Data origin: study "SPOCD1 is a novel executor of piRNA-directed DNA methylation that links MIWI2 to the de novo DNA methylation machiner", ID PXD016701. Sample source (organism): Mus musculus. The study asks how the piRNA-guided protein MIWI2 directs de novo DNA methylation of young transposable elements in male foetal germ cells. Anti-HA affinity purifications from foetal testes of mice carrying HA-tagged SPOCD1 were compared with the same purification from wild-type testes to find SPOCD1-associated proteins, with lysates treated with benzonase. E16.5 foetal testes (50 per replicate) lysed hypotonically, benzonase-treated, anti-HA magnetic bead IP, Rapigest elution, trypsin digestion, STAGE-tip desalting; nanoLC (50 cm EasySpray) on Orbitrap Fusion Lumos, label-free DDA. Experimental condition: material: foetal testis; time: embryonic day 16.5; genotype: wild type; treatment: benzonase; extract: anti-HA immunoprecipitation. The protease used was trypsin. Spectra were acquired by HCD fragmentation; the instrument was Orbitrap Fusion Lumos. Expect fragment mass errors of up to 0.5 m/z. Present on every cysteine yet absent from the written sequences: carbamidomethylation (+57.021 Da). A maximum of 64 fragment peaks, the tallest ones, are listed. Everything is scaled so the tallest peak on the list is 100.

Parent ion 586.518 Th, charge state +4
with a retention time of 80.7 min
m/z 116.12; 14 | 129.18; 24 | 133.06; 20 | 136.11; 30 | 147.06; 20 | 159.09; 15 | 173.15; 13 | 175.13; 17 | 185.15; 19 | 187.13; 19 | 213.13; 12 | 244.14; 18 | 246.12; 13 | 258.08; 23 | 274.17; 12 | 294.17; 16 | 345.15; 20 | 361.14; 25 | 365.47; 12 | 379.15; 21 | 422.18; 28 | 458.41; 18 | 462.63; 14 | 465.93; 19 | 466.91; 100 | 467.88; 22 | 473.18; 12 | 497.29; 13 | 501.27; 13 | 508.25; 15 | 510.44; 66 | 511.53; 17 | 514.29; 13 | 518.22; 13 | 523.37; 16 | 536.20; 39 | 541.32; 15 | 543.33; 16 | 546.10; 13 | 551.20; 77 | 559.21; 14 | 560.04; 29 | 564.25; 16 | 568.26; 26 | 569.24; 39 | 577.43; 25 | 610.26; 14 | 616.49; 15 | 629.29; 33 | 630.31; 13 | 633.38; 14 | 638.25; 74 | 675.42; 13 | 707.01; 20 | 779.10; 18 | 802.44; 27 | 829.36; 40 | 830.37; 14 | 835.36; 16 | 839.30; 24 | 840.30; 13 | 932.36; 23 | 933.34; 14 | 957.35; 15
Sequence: STSPHDVDLCLVSPCEFSHR, very likely
Share of listed intensity explained: 24%
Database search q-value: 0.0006
From protein: Microtubule-associated protein 1S (Map1s, Q8C052)
Residues: 658-677
Species: Mus musculus
Peak identities: y1 (175.13), y4 (546.10), y5 (675.42), y6 (835.36), y7 (932.36), y7++ (466.91), y10++ (616.49), b8 (839.30), y2-H2O (294.17), b3-H2O (258.08), y8++ or b5 (510.44), b8 iso1 (840.30), y7 iso1 (933.34)